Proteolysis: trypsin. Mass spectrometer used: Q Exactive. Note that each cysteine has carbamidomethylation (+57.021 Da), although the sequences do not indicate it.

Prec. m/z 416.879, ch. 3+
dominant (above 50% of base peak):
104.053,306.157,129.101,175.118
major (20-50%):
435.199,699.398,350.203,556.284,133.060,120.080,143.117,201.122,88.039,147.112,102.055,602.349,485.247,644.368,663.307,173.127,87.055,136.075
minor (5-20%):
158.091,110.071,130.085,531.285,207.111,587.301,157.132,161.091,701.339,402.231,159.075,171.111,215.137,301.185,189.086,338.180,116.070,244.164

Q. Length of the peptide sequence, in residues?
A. Residue count: 10.

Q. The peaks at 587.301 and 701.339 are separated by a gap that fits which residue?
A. For a gap of 114.038, the match is asparagine (N), with residue mass 114.043.

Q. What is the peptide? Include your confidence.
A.
- KLETDNLEMR (99%)

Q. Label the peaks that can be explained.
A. 175.118 y1 | 306.157 y2 | 435.199 y3 | 587.301 b5 | 701.339 b6 | 158.091 y1-17 | 87.055 N immonium | 88.039 D immonium | 102.055 E immonium | 104.053 M immonium

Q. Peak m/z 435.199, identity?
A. The signal at m/z 435.199 is annotated y3: the last 3 residues (EMR), charge 1+.

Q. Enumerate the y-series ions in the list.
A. y1, y2 and y3.

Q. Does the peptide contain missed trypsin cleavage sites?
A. It contains 1, located after K1.

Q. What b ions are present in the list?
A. b5 and b6.